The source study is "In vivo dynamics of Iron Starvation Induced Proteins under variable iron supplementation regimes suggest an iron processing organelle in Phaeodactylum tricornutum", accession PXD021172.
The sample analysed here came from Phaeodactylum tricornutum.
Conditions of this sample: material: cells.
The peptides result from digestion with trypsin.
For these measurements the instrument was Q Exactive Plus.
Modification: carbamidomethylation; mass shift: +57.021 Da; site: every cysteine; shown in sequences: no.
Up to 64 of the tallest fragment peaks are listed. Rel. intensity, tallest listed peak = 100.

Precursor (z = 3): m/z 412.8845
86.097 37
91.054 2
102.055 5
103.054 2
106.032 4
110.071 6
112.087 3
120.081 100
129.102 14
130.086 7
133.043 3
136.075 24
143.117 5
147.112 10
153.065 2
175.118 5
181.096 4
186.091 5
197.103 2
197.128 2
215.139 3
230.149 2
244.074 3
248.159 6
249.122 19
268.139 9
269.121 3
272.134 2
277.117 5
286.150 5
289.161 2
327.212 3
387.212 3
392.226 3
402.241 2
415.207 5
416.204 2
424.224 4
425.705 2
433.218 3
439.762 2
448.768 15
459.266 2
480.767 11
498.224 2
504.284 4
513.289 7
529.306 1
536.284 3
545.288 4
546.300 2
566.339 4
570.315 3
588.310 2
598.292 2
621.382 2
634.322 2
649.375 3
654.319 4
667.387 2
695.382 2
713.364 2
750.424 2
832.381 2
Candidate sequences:
1) FELGRPAAM(ox)TK 99%
PTMs: oxidation on M9 | Theoretical neutral mass: 1235.6332 Da | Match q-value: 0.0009 | Taxon: Phaeodactylum tricornutum | Order not shown by the fragments: G4-R5, P6-M9
Ion assignments: 86.10 = L/I immonium, 102.06 = E immonium, 112.09 = R-NH3 immonium, 120.08 = F immonium, 129.10 = y1-H2O, 130.09 = y1-NH3, 147.11 = y1, 230.15 = y2-H2O, 248.16 = y2, 249.12 = a2, 277.12 = b2, 327.21 = int(LGR), 392.23 = y8-CH4SO++, 424.22 = y8++, 448.77 = y9-CH4SO++, 480.77 = y9++, 513.29 = y10-CH4SO++, 536.28 = y10-H2O++, 545.29 = y10++, 634.32 = y6